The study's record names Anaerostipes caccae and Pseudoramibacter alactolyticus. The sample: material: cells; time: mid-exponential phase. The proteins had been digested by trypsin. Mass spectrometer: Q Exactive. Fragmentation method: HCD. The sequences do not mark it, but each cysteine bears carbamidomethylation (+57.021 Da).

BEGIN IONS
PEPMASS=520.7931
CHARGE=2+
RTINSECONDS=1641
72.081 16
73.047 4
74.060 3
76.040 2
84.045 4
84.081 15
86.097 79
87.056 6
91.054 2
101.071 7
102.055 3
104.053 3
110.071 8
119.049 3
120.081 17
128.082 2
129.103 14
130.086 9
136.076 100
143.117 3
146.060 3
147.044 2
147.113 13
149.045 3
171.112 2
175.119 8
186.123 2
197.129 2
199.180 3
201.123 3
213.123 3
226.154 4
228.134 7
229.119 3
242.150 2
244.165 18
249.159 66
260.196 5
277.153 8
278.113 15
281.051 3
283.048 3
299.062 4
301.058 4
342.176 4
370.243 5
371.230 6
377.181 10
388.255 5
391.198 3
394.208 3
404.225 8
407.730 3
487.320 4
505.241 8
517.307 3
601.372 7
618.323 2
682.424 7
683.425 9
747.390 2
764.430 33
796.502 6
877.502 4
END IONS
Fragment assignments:
imm. V 72.081
imm. Q-NH3 84.045
imm. K-NH3 84.081
imm. L/I 86.097
imm. N 87.056
imm. Q 101.071
y1-H2O 129.103
y1-NH3 130.086
imm. Y 136.076
y1 147.113
internal VQ 228.134
internal QI 242.150
y4^2+ 244.165
a2 249.159
y2 260.196
b2 277.153
internal YN 278.113
internal NVQ 342.176
y3-H2O 370.243
y3-NH3 371.230
internal YNV 377.181
y3 388.255
internal IYN 391.198
y4 487.320
internal YNVQ 505.241
y5 601.372
y6 764.430
y7 877.502
Match: YIYNVQIK
Match confidence: confident, 99%
PTMs: none | Chemical formula: C50H77N11O13 | Mass error: +1.4 ppm | Cleavages seen: 7 of 7 | Source protein: Protein translocase subunit SecA (secA, E6MGH3) | Location: 769-776 | Species: Pseudoramibacter alactolyticus